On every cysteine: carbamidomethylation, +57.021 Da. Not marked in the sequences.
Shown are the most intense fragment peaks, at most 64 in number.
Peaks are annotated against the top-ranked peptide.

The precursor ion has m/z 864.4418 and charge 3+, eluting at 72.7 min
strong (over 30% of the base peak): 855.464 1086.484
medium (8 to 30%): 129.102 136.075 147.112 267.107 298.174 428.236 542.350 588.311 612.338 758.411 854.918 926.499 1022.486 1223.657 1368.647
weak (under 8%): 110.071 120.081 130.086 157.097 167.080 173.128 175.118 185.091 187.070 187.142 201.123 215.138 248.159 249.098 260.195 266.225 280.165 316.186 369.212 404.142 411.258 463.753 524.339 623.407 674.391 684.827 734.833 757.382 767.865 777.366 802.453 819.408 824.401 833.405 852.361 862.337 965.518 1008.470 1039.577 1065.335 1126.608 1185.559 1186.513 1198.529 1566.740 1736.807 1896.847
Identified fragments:
y1 +K 147.112
y6 588.311
y8 +GL 758.411
y9 +P 855.464
y9++ 428.236
y10 +A 926.499
y10++ 463.753
y11 +L 1039.577
y12 +S 1126.608
y13 +P 1223.657
y13++ 612.338
b7 674.391
b8 +Q 802.453
b9 +Y 965.518
b14 1368.647
b14++ 684.827
b17++ +PSL 833.405
y1-H2O 129.102
y1-NH3 130.086
y2-NH3 201.123
b16-H2O++ 767.865
b17-H2O++ 824.401
int. GV 157.097
int. PS-H2O 167.080
int. PS 185.091
int. PSL-H2O 280.165
int. PSL 298.174
int. PSLA 369.212
H immonium 110.071
Y immonium 136.075
Top candidate: VAPHIGVQYSSGGDPSLAPGLGNQAAK
Estimated probability: 0.90
Molecular formula: C113H179N33O37 | Calculated mass: 2590.3140 Da | Mass error: -4.0 ppm | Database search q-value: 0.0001 | Order taken from the database: V1-V7, S10-D14, G20-L21, G22-A26

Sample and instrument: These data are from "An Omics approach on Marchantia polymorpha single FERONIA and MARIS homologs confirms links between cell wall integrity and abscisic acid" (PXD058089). Organism(s): Marchantia polymorpha. The sample: run type: fraction series; material: thallus with rhizoids; pooled conditions: Tak-1, Tak-2, Mpfer-1, Mpmri-1; extract: strong cation exchange fractionation; fraction: SCX fraction 8. Peptides were produced with trypsin as the protease. The peptide ions were fragmented by HCD; the mass spectrometer was Q Exactive Plus.